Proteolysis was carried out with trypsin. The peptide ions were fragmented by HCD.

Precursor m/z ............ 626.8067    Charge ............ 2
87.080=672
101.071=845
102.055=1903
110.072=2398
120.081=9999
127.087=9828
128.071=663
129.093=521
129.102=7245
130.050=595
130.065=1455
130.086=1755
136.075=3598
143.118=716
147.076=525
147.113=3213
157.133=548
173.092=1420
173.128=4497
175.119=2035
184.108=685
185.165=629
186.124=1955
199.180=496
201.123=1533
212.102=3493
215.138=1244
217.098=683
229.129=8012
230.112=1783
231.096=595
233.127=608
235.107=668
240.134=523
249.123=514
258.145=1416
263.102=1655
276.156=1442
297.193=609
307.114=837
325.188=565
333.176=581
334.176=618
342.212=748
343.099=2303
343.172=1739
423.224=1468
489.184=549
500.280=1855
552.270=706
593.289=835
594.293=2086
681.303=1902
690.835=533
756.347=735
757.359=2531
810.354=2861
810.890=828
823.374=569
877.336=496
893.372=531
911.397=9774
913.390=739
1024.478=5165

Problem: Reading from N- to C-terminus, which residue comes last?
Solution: Lysine (K).

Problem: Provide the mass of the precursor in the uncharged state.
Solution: Result 1251.599 Da; calc: (m/z − 1.00728) × 2.

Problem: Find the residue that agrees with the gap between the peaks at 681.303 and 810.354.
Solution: The gap amounts to 129.051; the matching residue is glutamate (E) at residue mass 129.043.

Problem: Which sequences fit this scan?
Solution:
- [Carbamyl]-GKITEEEFEK (confidence 99%)

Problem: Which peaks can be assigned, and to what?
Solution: Imm-E = 102.055, Imm-F = 120.081, y1-H2O+ = 129.102, y1-NH3+ = 130.086, y1+ = 147.113, b2-NH3+ = 212.102, int IT = 215.138, b2+ = 229.129, int TE = 231.096, y2-H2O+ = 258.145, y2+ = 276.156, b3-NH3+ = 325.188, b3+ = 342.212, y3+ = 423.224, int TEEE = 489.184, y4+ = 552.270, y5+ = 681.303, y6+ = 810.354, y7-H2O+ = 893.372, y7+ = 911.397, y8+ = 1024.478

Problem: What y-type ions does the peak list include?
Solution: y1, y2, y3, y4, y5, y6, y7 and y8.

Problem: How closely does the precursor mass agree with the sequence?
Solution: Theoretical m/z 626.8064; mass error +0.4 ppm.